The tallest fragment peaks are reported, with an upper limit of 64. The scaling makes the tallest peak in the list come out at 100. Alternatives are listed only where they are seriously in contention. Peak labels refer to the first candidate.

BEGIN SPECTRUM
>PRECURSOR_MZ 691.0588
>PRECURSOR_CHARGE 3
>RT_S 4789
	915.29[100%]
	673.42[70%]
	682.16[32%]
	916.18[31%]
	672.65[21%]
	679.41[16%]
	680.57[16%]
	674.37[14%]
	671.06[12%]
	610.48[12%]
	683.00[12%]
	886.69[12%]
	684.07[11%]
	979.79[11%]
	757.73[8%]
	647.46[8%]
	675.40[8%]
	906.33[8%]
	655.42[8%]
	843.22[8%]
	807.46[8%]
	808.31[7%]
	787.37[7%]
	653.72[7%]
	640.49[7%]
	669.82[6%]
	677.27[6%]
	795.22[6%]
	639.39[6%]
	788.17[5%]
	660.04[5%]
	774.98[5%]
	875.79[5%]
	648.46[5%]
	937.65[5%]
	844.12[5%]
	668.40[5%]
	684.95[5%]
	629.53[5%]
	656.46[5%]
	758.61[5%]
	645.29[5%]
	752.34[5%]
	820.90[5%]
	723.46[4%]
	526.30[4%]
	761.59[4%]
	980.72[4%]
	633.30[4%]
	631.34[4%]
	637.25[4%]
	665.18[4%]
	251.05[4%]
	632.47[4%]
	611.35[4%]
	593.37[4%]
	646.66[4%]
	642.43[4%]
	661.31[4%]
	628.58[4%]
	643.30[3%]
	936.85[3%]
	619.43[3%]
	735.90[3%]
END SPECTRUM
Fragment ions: y17+++ = 610.48 | y13++ = 757.73 | y14++ = 807.46 | y16++ = 886.69 | y17++ = 915.29 | y18++ = 979.79
Interpretation: LEGSAVEITKLDEIKNALK (uncertain, 50%); else LEGSAVEITKLDELKNALK (uncertain, 50%)
Measured neutral mass: 2070.155 Da

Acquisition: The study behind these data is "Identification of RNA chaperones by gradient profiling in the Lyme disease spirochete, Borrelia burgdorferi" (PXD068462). Organism: Borreliella burgdorferi. Recorded for this sample: run type: fraction series; strain: B31-5A4; material: cell lysate; medium: BSK-II medium; extract: glycerol gradient 10-40% fraction; fraction: fraction 5. The proteins underwent trypsin digestion. Note that the data were acquired on LTQ Orbitrap Velos with CID fragmentation. Fragment tolerance: 0.5 m/z.